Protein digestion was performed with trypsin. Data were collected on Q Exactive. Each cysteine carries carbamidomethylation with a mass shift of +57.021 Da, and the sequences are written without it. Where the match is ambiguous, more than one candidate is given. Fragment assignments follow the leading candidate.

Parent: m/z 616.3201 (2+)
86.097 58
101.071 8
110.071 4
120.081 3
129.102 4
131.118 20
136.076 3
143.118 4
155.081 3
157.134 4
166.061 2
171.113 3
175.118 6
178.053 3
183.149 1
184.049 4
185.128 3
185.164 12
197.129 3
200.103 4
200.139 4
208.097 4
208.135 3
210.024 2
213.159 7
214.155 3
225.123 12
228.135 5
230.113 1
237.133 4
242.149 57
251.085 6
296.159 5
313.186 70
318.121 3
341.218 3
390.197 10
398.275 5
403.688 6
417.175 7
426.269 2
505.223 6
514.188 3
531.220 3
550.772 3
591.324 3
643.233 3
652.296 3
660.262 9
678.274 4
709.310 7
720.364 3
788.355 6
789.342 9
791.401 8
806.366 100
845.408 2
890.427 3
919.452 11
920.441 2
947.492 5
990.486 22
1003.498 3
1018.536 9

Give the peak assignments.
y(3) (390.197); y(4) (505.223); y(5) (652.296); y(6) (709.310); y(7) (806.366); y(7)(2+) (403.688); y(8) (919.452); y(9) (990.486); b(2) (242.149); b(3) (313.186); b(4) (426.269); y(1)-H2O (129.102); y(7)-H2O (788.355); y(7)-NH3 (789.342); y(10)-H2O(2+) (550.772); b(2)-NH3 (225.123); b(3)-NH3 (296.159); a(2) (214.155); a(4) (398.275); int(PG) (155.081); int(AL-CO) (157.134); int(AL) (185.128); int(QA) (200.103); int(PGFD) (417.175); int(PGFDN) (531.220); int(PGFDNE) (660.262); imm(L/I) (86.097); imm(Q) (101.071); imm(F) (120.081)

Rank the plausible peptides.
1. LQALPGFDNEK: 0.99